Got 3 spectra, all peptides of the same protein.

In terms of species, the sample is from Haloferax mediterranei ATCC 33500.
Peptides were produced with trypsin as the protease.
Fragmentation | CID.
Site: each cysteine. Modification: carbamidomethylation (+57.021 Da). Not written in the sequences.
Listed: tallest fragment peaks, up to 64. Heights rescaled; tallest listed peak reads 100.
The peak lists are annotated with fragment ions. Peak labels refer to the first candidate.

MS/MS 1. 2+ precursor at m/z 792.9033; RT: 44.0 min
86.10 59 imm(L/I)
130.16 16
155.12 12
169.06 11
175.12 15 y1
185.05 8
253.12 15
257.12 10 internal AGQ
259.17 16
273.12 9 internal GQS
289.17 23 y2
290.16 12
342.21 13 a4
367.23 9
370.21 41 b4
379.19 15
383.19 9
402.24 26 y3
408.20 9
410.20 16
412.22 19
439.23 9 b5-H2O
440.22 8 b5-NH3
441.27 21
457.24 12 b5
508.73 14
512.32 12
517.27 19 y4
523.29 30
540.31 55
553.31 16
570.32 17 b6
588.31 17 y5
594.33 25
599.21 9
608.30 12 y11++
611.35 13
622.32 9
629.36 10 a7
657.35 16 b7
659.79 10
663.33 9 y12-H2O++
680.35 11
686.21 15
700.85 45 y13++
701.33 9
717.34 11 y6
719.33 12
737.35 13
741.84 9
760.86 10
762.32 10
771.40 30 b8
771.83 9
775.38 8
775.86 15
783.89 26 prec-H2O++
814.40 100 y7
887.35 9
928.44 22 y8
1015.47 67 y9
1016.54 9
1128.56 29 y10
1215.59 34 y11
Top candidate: LAGQSISNPEADINR
Assignment confidence: 99%

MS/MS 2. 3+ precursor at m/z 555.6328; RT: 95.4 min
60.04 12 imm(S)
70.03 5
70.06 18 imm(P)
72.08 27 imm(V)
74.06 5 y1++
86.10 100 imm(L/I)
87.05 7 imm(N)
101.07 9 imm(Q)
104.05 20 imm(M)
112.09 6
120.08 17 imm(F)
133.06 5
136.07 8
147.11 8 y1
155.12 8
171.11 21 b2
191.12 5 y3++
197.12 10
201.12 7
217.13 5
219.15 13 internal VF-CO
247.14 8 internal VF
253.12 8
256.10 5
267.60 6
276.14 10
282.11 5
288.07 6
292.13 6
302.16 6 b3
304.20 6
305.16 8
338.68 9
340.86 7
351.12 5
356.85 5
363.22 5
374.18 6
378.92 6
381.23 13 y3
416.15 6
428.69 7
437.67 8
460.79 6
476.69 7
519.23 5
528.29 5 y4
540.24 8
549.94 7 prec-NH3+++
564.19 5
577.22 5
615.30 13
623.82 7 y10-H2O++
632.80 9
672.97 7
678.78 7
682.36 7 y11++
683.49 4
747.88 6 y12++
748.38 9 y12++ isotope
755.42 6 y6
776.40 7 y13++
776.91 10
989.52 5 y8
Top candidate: IGMVFQSFNLFPHK
Assignment confidence: 90%

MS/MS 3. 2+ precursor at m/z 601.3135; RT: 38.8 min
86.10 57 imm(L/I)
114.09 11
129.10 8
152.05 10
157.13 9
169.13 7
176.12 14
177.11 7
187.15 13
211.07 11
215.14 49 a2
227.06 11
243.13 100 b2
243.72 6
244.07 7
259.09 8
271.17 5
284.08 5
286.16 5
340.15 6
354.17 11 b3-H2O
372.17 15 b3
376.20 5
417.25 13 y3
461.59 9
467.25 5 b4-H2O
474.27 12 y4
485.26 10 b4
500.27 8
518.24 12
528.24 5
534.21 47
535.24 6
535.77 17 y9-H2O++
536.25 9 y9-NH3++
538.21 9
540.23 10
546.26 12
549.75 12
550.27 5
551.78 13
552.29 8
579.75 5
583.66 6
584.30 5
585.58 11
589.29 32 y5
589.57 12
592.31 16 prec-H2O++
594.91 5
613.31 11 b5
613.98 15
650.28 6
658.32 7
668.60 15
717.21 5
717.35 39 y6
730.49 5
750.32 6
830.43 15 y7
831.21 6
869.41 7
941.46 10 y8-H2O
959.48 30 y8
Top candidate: LEEIQDGEIR
Assignment confidence: 90%

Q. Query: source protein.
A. ABC-type glutamine/glutamate/polar amino acids transport system, ATP-binding protein (glnQ, I3R7B4).

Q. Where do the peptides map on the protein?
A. LEEIQDGEIR (52-61), LAGQSISNPEADINR (62-76), IGMVFQSFNLFPHK (81-94).

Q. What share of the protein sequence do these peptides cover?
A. 39 out of 242 residues (16%).